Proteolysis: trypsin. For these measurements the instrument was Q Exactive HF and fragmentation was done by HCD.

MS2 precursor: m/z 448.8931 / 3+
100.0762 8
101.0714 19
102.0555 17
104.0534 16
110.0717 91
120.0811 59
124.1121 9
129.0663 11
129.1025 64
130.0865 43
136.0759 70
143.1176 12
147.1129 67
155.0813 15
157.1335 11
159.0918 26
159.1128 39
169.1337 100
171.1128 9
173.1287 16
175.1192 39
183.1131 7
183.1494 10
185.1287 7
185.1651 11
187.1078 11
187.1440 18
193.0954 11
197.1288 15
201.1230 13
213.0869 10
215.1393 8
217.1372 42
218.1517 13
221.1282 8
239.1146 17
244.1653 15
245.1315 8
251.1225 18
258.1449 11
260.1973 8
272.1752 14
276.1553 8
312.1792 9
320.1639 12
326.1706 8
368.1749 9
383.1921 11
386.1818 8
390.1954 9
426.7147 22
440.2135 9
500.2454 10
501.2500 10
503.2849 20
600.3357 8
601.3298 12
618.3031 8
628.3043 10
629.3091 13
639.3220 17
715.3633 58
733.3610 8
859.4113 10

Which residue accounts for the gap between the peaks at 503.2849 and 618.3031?
The gap amounts to 115.0182; the matching residue is aspartate (D) at residue mass 115.0269.

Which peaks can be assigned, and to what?
102.0555	imm E
104.0534	imm M
110.0717	imm H
120.0811	imm F
129.1025	y1-H2O
130.0865	y1-NH3
147.1129	y1
217.1372	a2
245.1315	b2
258.1449	y2-H2O
276.1553	y2
326.1706	PDL internal
368.1749	FTH-H2O internal
386.1818	FTH internal
390.1954	y3
426.7147	y7²⁺
440.2135	PDLN internal
503.2849	y4
618.3031	y5
715.3633	y6

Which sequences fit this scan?
LMFTHPDLNEK (confidence 0.99)

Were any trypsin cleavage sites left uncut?
No site was missed.

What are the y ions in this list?
y1, y2, y3, y4, y5, y6 and y7.